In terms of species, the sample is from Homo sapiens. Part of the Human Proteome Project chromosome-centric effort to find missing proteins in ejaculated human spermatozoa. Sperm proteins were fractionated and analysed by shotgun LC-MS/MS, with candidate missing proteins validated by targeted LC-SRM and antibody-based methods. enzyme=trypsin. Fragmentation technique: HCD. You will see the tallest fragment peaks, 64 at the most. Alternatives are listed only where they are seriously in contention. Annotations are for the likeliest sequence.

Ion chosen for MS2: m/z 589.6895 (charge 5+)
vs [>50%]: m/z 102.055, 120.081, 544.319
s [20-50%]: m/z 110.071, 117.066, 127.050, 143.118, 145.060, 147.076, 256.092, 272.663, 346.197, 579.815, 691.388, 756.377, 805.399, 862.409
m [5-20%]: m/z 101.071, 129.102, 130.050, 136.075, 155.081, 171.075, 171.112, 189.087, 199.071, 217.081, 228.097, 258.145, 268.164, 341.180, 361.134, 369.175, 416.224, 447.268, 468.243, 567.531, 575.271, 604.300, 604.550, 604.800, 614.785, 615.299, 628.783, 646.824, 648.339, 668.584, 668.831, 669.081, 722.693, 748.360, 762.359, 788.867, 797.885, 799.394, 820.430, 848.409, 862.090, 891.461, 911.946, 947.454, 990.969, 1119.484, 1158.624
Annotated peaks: E immonium at 102.055 | H immonium at 110.071 | a2 at 117.066 | F immonium at 120.081 | b2-H2O at 127.050 | y1-H2O at 129.102 | int(GI-CO) at 143.118 | b2 at 145.060 | int(PG) at 155.081 | int(GI) at 171.112 | int(SE-CO) at 189.087 | int(SE-H2O) at 199.071 | int(SE) at 217.081 | b3-H2O at 256.092 | int(KE) at 258.145 | int(PGI) at 268.164 | y5^2 at 272.663 | y6^2 at 346.197 | b4 at 361.134 | y4 at 447.268 | int(PGIAE) at 468.243 | y5 at 544.319 | y11^2 at 579.815 | y12^2 at 648.339 | y6 at 691.388 | y20^3 at 722.693 | y21^3 at 756.377 | y22^3 at 805.399 | y7 at 820.430 | y8 at 891.461 | y17^2 at 911.946 | y11 at 1158.624
Interpretation: GSESGIFTNTKESSSHHPGIAEFPSRGK (prob. 99%)
PTMs: none
Elemental formula: C126H194N38O44
Precursor error: +0.0 ppm
Cleavages seen: 13 of 27
Order not shown by the fragments: G1-S2, E3-S4, G5-I6, N9-K11, E12-H16, P18-I20, S25-K28